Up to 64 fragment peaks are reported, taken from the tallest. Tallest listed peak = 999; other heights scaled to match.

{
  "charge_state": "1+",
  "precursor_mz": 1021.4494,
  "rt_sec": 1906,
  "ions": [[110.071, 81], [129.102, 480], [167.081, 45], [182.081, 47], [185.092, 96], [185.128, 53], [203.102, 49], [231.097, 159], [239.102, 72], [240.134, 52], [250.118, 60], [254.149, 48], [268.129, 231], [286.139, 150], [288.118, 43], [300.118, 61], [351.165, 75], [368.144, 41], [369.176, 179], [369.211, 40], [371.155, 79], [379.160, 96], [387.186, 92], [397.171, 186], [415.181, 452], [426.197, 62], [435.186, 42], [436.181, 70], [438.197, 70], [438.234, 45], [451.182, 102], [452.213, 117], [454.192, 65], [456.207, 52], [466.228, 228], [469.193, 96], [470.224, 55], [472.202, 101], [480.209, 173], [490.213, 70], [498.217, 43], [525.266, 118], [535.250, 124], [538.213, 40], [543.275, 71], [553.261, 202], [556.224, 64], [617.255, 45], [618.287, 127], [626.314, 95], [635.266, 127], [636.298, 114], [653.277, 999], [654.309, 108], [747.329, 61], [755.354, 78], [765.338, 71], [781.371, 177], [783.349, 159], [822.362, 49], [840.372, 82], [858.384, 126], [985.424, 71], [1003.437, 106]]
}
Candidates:
- [Gln->pyro-Glu]-QEKPSTEGY: 0.99
Calculated mass: 1020.4400 Da | Matched intensity: 64% | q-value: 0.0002 | Taxon: Homo sapiens | Neutral mass: 1020.442 Da
Ion assignments:
  182.081 y1
  239.102 y2
  368.144 y3
  469.193 y4
  556.224 y5
  653.277 y6
  781.371 y7
  369.176 b3
  466.228 b4
  553.261 b5
  654.309 b6
  783.349 b7
  840.372 b8
  451.182 y4-18
  538.213 y5-18
  635.266 y6-18
  535.250 b5-18
  636.298 b6-18
  765.338 b7-18
  822.362 b8-18
  438.234 a4
  525.266 a5
  626.314 a6
  755.354 a7
  1003.437 precursor-18
  167.081 internal-PS-18
  185.092 internal-PS
  203.102 internal-TE-28
  231.097 internal-TE
  268.129 internal-PST-18
  286.139 internal-PST
  288.118 internal-TEG
  415.181 internal-PSTE
  472.202 internal-PSTEG

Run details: Material from Homo sapiens was analysed. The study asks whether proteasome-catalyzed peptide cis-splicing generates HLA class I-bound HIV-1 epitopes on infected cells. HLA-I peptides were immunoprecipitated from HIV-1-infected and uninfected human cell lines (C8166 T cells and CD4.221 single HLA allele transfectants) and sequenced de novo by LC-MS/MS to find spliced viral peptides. Experimental condition: strain: C8166; material: T cell line cells; treatment: uninfected; extract: HLA class I-bound peptides (W6/32 immunoprecipitation). No protease was used to prepare these peptides. What were the spectra measured on? Orbitrap Fusion Lumos.